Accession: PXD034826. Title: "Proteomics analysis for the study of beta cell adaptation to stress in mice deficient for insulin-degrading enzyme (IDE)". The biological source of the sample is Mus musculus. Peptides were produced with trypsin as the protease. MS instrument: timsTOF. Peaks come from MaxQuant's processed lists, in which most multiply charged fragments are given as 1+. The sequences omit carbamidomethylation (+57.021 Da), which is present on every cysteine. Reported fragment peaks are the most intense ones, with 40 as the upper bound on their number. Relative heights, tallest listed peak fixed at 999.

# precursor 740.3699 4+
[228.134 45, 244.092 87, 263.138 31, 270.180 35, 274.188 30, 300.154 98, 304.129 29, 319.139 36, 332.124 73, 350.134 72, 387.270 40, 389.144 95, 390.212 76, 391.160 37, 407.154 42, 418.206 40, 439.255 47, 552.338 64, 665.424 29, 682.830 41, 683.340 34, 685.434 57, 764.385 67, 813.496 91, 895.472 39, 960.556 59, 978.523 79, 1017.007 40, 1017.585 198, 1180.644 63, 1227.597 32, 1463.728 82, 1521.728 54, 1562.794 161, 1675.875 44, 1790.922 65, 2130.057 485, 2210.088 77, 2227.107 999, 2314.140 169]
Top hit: GFGGVQVSPPNENIVVHNPSRPWWER
Conf.: highly likely, 90%
Calculated mass: 2957.4685 Da
Error: -6.1 ppm
Intensity explained: 62%
Cleavages seen: 12 of 25
Taxon: Mus musculus
Residues the ladder does not order: G1-G4, Q6-V7, N11-E12, N18-R26
Assigned peaks: y9 at 1227.60, y10^2 at 682.83, y11 at 1463.73, y12 at 1562.79, y13 at 1675.88, y14^2 at 895.47, y16^2 at 1017.01, y17 at 2130.06, y18 at 2227.11, y19 at 2314.14, b4 at 319.14, b5 at 418.21, y18-NH3 at 2210.09, a5 at 390.21, int VQ at 228.13, int NE at 244.09